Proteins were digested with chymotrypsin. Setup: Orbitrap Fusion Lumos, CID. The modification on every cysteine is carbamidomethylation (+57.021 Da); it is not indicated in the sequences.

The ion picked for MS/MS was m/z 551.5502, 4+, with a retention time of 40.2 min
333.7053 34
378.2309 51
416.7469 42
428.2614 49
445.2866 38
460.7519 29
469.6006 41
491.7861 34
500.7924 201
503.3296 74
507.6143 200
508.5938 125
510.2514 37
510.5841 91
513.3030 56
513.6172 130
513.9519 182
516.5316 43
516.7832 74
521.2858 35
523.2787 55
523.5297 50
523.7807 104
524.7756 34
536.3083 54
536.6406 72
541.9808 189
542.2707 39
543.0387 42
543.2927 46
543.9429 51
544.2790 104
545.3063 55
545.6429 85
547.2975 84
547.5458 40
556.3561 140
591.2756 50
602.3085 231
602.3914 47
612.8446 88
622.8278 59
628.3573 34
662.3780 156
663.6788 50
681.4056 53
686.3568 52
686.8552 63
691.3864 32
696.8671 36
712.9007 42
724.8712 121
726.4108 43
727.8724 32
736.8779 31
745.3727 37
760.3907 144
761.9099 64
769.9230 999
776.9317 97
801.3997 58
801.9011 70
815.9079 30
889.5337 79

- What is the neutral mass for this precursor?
  The calculation (m/z − 1.00728) × 4 returns 2202.172 Da.

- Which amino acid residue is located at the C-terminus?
  Leucine or isoleucine, L/I.

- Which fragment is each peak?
  y4 = 503.3296; y7++ = 416.7469; y9++ = 500.7924; y11++ = 622.8278; y13++ = 724.8712; y14++ = 760.3907; b4 = 428.2614; b5 = 556.3561; b7++ = 378.2309; b11++ = 602.3085; b13++ = 686.3568; b14++ = 736.8779; b15++ = 801.3997; y9-H2O++ = 491.7861; y15-NH3++ = 815.9079; b6-H2O++ = 333.7053; b14-H2O++ = 727.8724; p-NH3++++ = 547.2975; p-NH3++++ M+1 = 547.5458; b13++ M+1 = 686.8552; b15++ M+1 = 801.9011

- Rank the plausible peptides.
  RSLAKQAGFEDPATEVSKRL
Chance of being right: 99%

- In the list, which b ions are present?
  b4, b5, b7, b11, b13, b14 and b15.

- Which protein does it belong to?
  Uncharacterized protein (CHLRE_13g581600v5, A8HTX7), residues 121 to 140.